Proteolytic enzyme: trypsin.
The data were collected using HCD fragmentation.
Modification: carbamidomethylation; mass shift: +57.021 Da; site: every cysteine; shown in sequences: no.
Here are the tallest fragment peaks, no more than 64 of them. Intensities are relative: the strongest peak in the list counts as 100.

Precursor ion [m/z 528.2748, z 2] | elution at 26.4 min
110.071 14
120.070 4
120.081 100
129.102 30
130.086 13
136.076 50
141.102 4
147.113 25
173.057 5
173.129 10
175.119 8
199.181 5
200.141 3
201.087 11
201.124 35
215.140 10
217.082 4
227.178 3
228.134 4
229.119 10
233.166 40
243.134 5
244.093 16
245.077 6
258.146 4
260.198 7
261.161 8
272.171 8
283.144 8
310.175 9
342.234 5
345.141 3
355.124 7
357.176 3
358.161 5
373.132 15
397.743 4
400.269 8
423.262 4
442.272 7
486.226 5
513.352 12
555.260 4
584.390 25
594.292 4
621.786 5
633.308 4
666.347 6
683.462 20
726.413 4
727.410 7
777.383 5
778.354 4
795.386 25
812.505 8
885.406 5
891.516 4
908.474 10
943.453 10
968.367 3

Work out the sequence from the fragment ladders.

Precursor (2+) at m/z 528.2748: neutral mass 1054.535 Da.

From a start of water plus a proton (19.018), the y ions read from the C-terminal end:
y1 147.113: +128.095 = K
y2 310.175: +163.062 = Y
y3 423.262: +113.087 = L/I
y5 666.347: +243.085 = a mass that would fit D + Q, or E + N, or G + W
y6 795.386: +129.039 = E
y7 908.474: +113.088 = L/I
The whole peptide (MH+) lies 147.07 above the last y ion, matching F

Together the steps give FLE[243.085 Da]LYK, with each open stretch written as its mass. L is written for L/I.

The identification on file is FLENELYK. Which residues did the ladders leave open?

The gap of 243.085 is NE, calculated 243.086.
Its calculated mass is 1054.534 Da, and the precursor gives 1054.535.

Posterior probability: 0.99
Peaks accounted for:
120.081  F immonium
129.102  y1-H2O
130.086  y1-NH3
136.076  Y immonium
147.113  y1
215.140  int LE-CO
233.166  a2
243.134  int LE
244.093  int EN
261.161  b2
310.175  y2
357.176  int LEN
423.262  y3
666.347  y5
777.383  y6-H2O
795.386  y6
908.474  y7